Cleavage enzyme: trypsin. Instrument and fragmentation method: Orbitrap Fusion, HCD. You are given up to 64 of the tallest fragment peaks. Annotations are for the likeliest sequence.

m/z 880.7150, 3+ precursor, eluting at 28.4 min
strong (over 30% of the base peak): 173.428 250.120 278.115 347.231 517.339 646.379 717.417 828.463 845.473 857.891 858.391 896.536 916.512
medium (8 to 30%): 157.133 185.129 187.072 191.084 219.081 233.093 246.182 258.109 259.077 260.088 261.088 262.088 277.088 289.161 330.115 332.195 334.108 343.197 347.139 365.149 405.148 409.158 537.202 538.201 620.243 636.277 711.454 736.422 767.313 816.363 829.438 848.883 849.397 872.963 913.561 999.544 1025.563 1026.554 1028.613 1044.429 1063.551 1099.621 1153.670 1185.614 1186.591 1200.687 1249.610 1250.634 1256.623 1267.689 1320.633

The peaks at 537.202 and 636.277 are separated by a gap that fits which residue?
The match is valine (V): gap 99.075, residue mass 99.068.

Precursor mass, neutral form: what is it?
Take the m/z, subtract 1.00728, multiply what remains by 3, and you get 2639.123 Da.

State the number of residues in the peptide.
Length: 24 residues.

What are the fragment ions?
246.182: y2 +VK, 347.231: y3 +T, 517.339: y5 +GI, 646.379: y6 +E, 717.417: y7 +A, 845.473: y8 +Q, 1063.551: y10 +MS, 1249.610: y12 +GE, 1320.633: y13 +A, 278.115: b2 +NY, 365.149: b3 +S, 537.202: b5 +GD, 636.277: b6 +V, 1044.429: b9 +M[+15.9949]NF, 828.463: y8-17, 261.088: b2-17, 347.139: b3-18, 405.148: b4-17, 250.120: a2, 258.109: int(AGE), 260.088: int(SGD), 409.158: int(M[+15.9949]NF), 538.201: int(M[+15.9949]NFE)

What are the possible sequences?
NYSGDVM[+15.9949]NFEM[+15.9949]AGEMSQAEGITVK
Certainty: 99%